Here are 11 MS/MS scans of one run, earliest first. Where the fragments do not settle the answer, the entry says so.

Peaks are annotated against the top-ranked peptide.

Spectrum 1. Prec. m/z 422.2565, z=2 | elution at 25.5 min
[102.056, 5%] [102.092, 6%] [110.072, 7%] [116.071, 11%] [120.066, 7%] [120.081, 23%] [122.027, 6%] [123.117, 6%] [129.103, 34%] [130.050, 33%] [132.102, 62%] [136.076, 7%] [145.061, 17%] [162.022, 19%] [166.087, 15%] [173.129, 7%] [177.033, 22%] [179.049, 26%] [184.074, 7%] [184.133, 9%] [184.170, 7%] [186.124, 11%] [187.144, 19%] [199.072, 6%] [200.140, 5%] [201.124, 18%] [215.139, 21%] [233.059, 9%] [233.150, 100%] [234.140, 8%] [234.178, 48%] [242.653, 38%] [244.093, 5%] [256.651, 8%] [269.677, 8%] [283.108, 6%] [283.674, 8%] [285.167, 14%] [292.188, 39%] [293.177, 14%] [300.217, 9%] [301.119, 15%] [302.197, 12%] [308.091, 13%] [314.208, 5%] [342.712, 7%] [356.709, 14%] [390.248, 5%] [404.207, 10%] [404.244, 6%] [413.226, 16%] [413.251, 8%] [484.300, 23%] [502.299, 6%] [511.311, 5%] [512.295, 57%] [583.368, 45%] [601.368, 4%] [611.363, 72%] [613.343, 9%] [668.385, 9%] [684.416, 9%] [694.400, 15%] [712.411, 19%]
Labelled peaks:
132.102,y1+ +L
233.150,y2+ +T
285.167,b3+ +GAR
413.226,b4+ +Q
512.295,b5+ +V
256.651,b5++
611.363,b6+ +V
712.411,b7+ +T
356.709,b7++
215.139,y2-H2O+
314.208,y3-H2O+
694.400,b7-H2O+
484.300,a5+
583.368,a6+
684.416,a7+
413.251,p-H2O++
Proposed sequence: GARQVVTL, strong, 90%
Backbone bonds with an ion: 5 of 7

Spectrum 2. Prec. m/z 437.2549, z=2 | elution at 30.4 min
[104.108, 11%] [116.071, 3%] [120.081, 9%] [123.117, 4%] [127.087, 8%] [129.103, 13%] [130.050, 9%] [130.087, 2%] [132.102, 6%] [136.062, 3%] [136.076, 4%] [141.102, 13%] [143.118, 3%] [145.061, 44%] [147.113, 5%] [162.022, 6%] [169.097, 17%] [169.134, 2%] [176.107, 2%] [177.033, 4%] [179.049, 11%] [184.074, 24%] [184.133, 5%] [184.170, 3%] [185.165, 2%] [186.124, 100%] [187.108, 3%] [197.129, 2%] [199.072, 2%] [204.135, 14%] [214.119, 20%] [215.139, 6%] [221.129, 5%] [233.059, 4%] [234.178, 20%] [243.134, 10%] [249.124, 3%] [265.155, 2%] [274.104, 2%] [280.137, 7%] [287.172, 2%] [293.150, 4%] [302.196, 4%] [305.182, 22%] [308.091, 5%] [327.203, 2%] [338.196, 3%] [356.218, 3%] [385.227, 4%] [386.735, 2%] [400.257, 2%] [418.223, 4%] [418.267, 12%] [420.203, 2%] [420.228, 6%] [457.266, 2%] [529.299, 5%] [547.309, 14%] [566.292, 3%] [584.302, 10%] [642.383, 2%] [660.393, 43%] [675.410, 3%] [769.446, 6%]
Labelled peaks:
147.113,y1+ +K
204.135,y2+ +G
305.182,y3+ +T
418.267,y4+ +L
547.309,y5+ +E
660.393,y6+ +L
214.119,b2+ +NV
327.203,b3+ +L
129.103,y1-H2O+
130.087,y1-NH3+
187.108,y2-NH3+
287.172,y3-H2O+
400.257,y4-H2O+
529.299,y5-H2O+
265.155,y5-H2O++
642.383,y6-H2O+
186.124,a2+
197.129,int(LT-H2O)
215.139,int(LT)
243.134,int(LE)
356.218,int(LEL)
457.266,int(LELT)
Proposed sequence: NVLELTGK, very strong, 99%
Backbone bonds with an ion: 6 of 7

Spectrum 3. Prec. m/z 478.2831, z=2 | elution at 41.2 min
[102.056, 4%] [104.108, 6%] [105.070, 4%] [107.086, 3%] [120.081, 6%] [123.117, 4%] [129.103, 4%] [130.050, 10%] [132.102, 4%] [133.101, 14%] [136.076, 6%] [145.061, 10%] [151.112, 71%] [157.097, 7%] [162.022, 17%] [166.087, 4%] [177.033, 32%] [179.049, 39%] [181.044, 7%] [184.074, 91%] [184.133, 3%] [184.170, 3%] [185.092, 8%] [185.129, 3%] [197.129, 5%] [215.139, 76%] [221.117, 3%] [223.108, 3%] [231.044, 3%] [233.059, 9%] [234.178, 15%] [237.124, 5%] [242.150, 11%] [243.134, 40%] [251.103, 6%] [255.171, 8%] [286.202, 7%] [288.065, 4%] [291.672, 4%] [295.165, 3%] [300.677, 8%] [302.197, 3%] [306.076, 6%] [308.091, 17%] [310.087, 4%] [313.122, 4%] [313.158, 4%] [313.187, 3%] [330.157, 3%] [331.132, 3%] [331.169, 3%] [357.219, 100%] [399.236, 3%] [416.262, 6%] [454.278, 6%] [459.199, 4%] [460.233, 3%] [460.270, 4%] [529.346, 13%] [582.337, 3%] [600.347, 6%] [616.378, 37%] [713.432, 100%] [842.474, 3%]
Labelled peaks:
132.102,y1+ +L
416.262,y3+ +RQ
529.346,y4+ +L
616.378,y5+ +S
713.432,y6+ +P
357.219,y6++
842.474,y7+ +E
243.134,b2+ +IE
242.150,y2-H2O+
399.236,y3-NH3+
215.139,a2+
157.097,int(PS-CO)
185.092,int(PS)
454.278,int(PSLR)
582.337,int(PSLRQ)
102.056,E immonium
Proposed sequence: IEPSLRQL, very strong, 98%
Backbone bonds with an ion: 6 of 7

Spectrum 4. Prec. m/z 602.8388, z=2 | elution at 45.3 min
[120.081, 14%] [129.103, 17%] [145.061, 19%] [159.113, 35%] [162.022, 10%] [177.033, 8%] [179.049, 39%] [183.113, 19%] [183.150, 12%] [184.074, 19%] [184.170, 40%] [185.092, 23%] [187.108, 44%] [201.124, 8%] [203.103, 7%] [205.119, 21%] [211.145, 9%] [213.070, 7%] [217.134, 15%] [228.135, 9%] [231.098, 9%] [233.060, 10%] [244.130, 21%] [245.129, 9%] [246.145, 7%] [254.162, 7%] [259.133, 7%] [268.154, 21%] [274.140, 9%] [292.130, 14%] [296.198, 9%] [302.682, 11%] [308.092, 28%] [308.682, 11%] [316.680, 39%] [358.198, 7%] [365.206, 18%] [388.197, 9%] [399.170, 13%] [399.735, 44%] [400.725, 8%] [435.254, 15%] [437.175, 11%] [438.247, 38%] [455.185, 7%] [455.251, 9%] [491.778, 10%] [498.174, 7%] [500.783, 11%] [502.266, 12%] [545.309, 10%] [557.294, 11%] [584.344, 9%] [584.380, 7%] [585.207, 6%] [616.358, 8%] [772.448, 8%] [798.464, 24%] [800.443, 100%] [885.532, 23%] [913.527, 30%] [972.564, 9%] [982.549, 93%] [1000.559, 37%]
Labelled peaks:
205.119,y2+ +VS
185.092,b2+ +(+42.01)-AA
438.247,b4+ +PR
316.680,b6++ +PP
365.206,b7++ +P
800.443,b8+ +A
400.725,b8++
913.527,b9+ +I
1000.559,b10+ +S
500.783,b10++
187.108,y2-H2O+
274.140,y3-H2O+
982.549,b10-H2O+
491.778,b10-H2O++
772.448,a8+
885.532,a9+
972.564,a10+
183.113,int(IS-H2O)
201.124,int(IS)
254.162,int(PR)
616.358,int(PRPPPA)
Proposed sequence: (+42.01)-AAPRPPPAISVS, very strong, 98%
Backbone bonds with an ion: 7 of 11

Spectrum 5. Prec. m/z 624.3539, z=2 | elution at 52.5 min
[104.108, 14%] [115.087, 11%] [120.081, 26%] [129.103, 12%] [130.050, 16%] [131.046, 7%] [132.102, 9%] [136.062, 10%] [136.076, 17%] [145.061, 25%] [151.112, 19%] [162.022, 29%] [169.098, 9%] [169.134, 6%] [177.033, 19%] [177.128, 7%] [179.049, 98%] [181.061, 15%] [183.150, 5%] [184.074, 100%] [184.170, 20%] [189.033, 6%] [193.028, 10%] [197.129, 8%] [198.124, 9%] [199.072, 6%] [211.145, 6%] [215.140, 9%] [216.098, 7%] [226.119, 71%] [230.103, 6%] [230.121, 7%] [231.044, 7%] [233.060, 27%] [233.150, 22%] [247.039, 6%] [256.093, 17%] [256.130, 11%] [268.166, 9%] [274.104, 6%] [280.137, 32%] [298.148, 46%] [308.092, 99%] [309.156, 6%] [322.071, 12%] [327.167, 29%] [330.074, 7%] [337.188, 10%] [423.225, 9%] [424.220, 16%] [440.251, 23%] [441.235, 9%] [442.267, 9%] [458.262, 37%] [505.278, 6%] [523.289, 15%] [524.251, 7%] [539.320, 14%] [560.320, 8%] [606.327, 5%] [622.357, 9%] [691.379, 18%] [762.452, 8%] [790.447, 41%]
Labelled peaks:
132.102,y1+ +L
233.150,y2+ +T
458.262,y4+ +PQ
197.129,b2+ +VP
268.166,b3+ +A
523.289,b6+ +PAS
691.379,b8+ +PA
790.447,b9+ +V
215.140,y2-H2O+
440.251,y4-H2O+
441.235,y4-NH3+
539.320,y5-H2O+
505.278,b6-H2O+
169.134,a2+
762.452,a9+
Proposed sequence: VPAPASPAVPQTL, very strong, 99%
Backbone bonds with an ion: 7 of 12

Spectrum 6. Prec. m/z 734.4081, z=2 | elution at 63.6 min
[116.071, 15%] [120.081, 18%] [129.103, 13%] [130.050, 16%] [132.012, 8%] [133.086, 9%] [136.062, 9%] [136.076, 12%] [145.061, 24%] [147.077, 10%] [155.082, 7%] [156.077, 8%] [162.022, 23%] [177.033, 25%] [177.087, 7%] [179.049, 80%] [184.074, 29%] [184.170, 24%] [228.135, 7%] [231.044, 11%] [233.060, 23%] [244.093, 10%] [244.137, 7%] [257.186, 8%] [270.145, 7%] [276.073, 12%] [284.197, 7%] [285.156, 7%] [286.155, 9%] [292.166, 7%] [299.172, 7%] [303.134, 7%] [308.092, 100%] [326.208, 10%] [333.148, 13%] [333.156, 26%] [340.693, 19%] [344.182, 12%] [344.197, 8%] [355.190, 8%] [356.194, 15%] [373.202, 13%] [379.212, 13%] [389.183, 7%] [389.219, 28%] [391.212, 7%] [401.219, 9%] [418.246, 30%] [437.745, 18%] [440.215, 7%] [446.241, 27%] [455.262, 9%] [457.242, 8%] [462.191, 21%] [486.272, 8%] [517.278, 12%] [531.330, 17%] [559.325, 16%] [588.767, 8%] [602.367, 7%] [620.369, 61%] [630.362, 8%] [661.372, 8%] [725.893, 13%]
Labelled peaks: none made
Proposed sequence: no reliable match

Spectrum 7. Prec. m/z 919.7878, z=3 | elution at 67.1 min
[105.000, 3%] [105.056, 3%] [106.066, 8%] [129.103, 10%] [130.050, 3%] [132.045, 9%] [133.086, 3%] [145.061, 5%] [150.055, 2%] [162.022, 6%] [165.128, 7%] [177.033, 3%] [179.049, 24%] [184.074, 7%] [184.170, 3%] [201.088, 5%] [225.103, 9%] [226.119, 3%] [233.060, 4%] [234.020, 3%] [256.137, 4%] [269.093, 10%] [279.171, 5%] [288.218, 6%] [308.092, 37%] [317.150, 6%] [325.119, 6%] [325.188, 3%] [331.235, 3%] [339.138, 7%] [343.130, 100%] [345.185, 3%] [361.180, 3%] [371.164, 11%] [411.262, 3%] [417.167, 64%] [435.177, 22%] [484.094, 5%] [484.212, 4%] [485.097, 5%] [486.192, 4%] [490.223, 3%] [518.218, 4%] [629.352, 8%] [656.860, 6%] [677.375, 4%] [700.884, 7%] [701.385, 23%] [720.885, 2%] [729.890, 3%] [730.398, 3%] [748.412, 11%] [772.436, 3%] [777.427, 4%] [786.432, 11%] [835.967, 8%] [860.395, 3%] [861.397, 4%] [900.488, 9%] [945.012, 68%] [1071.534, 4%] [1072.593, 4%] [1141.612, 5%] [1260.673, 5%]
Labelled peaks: none made
Proposed sequence: not identified

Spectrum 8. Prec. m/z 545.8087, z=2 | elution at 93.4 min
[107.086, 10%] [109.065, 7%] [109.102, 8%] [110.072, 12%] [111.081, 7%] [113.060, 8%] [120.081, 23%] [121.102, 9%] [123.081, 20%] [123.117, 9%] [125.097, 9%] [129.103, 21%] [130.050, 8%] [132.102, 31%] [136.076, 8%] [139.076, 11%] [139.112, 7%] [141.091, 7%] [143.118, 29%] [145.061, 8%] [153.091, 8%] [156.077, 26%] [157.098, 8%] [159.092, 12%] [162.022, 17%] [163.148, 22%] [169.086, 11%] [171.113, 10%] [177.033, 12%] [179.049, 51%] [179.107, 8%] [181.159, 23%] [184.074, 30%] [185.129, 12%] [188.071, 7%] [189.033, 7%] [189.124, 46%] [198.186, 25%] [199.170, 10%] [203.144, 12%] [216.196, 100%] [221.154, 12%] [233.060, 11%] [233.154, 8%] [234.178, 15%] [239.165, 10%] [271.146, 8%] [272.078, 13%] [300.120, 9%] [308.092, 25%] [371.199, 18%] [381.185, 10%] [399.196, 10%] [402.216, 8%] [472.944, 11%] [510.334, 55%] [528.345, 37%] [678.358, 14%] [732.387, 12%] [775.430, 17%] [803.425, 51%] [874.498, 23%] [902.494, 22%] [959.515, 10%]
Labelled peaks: none made
Proposed sequence: unidentified

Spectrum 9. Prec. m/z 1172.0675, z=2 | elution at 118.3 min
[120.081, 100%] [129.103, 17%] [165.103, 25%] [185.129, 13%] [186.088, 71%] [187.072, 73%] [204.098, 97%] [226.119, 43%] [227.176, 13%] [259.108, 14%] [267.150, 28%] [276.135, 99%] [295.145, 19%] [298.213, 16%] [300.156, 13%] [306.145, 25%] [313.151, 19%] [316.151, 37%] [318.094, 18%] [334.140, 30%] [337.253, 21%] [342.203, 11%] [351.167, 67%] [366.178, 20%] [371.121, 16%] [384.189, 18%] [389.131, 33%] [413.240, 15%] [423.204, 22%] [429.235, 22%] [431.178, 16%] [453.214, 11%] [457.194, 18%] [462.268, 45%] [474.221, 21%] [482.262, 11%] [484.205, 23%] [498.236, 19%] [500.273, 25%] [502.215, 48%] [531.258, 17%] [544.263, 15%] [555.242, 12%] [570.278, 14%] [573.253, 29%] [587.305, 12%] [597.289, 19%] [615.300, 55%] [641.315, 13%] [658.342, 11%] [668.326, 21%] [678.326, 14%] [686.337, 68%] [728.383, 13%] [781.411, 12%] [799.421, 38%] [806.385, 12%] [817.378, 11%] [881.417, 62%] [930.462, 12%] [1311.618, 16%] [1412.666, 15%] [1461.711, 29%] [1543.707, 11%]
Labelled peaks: none made
Proposed sequence: unidentified

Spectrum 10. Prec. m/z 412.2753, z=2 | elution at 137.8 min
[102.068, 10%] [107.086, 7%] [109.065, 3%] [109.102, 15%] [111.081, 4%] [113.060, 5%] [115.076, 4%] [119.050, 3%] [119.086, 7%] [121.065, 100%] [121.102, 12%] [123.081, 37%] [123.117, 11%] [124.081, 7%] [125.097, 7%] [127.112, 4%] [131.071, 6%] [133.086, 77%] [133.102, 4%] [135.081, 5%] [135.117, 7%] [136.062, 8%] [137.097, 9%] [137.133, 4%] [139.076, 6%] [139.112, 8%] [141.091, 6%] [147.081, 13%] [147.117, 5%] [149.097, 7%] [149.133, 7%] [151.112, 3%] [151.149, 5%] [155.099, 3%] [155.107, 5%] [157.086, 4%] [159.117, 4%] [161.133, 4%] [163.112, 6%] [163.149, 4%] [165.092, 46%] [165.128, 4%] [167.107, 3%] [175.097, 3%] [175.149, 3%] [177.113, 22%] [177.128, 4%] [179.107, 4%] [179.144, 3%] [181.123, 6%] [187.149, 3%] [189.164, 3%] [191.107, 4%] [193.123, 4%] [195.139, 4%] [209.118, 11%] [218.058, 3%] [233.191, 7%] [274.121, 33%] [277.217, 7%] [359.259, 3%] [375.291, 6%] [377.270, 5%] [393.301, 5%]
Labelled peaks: none made
Proposed sequence: unidentified

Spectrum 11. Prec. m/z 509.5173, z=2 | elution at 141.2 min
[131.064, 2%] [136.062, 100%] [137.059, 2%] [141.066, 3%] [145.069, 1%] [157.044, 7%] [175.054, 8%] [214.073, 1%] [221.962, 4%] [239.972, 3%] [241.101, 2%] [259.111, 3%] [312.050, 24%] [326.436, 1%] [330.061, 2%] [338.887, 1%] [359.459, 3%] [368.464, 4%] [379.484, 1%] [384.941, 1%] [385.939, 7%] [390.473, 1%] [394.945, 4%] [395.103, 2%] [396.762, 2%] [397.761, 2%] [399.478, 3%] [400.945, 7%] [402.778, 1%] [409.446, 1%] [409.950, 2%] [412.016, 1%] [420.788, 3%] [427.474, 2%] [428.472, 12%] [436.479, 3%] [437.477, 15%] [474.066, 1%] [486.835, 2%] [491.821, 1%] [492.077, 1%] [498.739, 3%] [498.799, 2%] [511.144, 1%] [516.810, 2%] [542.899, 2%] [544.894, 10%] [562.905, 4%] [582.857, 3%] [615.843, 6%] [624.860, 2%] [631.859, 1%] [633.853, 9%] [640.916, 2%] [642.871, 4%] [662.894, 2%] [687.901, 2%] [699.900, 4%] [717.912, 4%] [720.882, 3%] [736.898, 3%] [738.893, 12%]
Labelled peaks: none made
Proposed sequence: none found

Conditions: The sample was obtained from Mus musculus. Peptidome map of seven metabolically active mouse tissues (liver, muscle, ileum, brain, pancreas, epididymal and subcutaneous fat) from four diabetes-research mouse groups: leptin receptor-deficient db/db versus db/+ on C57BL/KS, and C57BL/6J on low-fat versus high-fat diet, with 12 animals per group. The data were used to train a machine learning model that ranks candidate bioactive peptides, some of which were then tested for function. Protease digestion: not performed. For these spectra the fragmentation method was HCD.